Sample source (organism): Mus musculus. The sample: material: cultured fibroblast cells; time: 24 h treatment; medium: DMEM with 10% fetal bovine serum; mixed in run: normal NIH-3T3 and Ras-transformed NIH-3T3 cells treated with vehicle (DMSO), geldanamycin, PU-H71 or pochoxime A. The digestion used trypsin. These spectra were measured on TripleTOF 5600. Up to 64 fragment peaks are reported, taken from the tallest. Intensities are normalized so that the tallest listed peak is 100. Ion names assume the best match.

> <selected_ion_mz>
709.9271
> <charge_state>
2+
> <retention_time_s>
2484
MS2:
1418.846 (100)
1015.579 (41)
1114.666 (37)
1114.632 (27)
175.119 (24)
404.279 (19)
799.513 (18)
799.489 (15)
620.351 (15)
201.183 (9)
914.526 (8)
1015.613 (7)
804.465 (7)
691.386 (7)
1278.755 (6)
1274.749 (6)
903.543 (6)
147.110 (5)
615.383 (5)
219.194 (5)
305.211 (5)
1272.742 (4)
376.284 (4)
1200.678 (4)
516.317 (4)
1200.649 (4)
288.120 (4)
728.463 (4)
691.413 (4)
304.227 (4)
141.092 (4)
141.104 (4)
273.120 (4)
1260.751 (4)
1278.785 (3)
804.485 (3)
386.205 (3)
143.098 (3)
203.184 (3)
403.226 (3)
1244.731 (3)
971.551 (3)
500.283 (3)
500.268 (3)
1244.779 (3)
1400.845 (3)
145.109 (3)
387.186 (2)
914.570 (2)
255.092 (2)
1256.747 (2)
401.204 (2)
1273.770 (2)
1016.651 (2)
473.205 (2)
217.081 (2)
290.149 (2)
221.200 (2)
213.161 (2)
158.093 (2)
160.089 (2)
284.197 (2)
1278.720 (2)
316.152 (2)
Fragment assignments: y1 +R = 175.119; y2 +D = 290.149; y3 +L = 403.226; y4 +L = 516.317; y5 +V = 615.383; y6 +I = 728.463; y7 +A = 799.513; y8 +D = 914.526; y9 +T = 1015.579; b1 +[iTRAQ8plex]-V = 404.279; b3 +TD = 620.351; b4 +A = 691.386; b5 +I = 804.485; b6 +V = 903.543; b9 +LLD = 1244.731; y1-NH3 = 158.093; y2-NH3 = 273.120; y3-NH3 = 386.205; a1 = 376.284; precursor = 1418.846; internal AIV = 284.197; internal TDA = 288.120; internal TDAI = 401.204; whole tag = 305.211
Leading candidate: [iTRAQ8plex]-VTDAIVLLDR (prob. 0.99)
Modifications: an iTRAQ 8-plex tag on the N-terminus
Molecular formula: C56[13C]7H111N16[15N]O19
Precursor mass error: -3.6 ppm
Bond coverage: 9 of 9
Protein: Uridine 5'-monophosphate synthase (Umps, P13439)
Residues: 146-155
Protein's organism: Mus musculus
Measured neutral mass: 1417.840 Da
Residues whose order the peaks leave open: none